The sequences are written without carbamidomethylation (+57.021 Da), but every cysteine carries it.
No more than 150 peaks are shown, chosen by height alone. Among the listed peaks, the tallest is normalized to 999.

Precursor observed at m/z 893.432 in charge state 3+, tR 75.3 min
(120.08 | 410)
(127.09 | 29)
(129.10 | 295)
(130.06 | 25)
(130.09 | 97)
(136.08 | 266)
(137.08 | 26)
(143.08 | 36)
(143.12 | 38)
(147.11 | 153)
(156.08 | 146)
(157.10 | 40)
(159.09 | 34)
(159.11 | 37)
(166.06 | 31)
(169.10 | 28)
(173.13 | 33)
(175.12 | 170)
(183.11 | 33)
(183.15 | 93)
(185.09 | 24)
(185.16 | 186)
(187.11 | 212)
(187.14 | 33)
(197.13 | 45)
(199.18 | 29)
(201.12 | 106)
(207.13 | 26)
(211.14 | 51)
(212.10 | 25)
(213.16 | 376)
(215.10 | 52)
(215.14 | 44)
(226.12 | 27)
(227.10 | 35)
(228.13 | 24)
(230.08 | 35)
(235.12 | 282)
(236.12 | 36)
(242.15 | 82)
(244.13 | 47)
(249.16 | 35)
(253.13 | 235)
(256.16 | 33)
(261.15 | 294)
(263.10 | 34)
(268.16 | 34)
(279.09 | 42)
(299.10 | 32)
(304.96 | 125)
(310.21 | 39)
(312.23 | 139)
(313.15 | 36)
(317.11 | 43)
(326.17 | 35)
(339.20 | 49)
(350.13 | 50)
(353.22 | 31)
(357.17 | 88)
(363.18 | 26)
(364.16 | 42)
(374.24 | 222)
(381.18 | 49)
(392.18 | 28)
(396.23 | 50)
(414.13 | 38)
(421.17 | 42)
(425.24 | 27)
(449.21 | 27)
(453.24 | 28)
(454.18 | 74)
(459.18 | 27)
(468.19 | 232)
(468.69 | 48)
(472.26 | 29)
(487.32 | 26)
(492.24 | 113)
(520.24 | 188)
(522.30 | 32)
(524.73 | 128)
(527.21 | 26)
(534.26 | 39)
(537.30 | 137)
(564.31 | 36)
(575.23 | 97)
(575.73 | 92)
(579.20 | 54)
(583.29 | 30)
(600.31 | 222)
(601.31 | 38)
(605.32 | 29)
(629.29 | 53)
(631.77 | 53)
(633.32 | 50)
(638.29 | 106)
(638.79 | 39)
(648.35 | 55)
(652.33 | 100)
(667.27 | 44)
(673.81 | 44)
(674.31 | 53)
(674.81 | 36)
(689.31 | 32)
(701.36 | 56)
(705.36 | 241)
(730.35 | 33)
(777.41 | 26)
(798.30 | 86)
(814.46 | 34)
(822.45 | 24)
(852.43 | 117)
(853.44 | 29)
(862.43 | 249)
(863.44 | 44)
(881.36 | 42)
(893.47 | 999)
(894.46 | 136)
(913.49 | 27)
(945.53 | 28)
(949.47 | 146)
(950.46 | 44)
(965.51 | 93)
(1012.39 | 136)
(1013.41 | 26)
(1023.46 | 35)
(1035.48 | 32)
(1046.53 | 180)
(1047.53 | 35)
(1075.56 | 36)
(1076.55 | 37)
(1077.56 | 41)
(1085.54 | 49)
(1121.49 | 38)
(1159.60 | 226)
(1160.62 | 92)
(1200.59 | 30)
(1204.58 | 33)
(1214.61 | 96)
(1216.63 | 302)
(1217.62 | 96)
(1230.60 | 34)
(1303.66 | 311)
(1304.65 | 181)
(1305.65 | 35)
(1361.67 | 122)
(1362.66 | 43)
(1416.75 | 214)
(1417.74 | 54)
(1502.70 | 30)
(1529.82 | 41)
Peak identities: [(120.08, "F immonium"), (175.12, "y1"), (187.11, "a2"), (215.10, "b2"), (268.16, "int(GPL)"), (326.17, "y5²⁺"), (449.21, "b4"), (522.30, "y4"), (575.23, "b10²⁺"), (575.73, "b10²⁺ isotope"), (600.31, "y11-NH3²⁺"), (631.77, "b11²⁺"), (633.32, "y5-H2O"), (652.33, "y12²⁺"), (667.27, "int(PHTESD)"), (862.43, "y7"), (863.44, "y7 isotope"), (881.36, "b8"), (949.47, "y8"), (1012.39, "b9"), (1159.60, "y10"), (1216.63, "y11"), (1303.66, "y12"), (1416.75, "y13"), (1417.74, "y13 isotope"), (1529.82, "y14")]
Peptide call: DVPHTESDMHLLSGPLSPNESFLR
Posterior probability: 0.99
PTMs: none
Calculated monoisotopic mass: 2677.2806 Da
Matched intensity: 26%
Cleavages seen: 14 of 23
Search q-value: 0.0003
Order taken from the database: D1-V2, P3-H4, T5-D8, P15-L16, P18-N19, S21-L23
Likely interfering peptide: VIVLSEAEEESLILNK (2+), giving y1 147.11, b2 213.16, y2 261.15, b3 312.23, y3 374.24, y4 487.32, y12 1361.67

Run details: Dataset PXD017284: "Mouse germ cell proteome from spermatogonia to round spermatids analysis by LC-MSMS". The sample was prepared from Mus musculus. Sample conditions: material: male germ cells; fraction: fraction 2. Proteins were proteolysed with trypsin. Peptides were fragmented with HCD and the spectra were recorded on Q Exactive HF.